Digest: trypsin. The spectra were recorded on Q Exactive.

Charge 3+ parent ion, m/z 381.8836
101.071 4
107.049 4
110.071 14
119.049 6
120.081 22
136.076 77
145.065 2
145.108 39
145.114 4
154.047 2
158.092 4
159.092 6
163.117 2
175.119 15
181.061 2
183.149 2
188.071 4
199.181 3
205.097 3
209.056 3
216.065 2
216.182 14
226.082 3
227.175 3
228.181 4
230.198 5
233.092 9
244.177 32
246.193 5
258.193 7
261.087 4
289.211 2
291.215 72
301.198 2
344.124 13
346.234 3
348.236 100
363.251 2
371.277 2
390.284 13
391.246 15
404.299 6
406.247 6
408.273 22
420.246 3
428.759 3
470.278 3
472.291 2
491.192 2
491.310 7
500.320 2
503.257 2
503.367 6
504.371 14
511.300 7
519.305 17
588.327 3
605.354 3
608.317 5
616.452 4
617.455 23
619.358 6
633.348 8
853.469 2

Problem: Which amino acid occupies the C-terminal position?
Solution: Residue: lysine (K).

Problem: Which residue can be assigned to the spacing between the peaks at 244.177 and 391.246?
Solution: Taking the difference yields 147.069, in agreement with phenylalanine (F), residue mass 147.068.

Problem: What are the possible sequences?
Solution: (itraq4)-VFQNYGK(itraq4) (99%)

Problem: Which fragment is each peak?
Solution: 101.071 is immonium Q, 120.081 is immonium F, 136.076 is immonium Y, 145.108 is intact tag, 216.182 is a1, 244.177 is b1, 291.215 is y1, 348.236 is y2, 363.251 is a2, 391.246 is b2, 491.310 is a3, 511.300 is y3, 519.305 is b3, 605.354 is a4, 608.317 is y4-NH3, 633.348 is b4

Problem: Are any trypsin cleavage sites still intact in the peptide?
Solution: None were missed.

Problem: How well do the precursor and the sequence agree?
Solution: Calculated m/z: 381.8849; error: -3.3 ppm.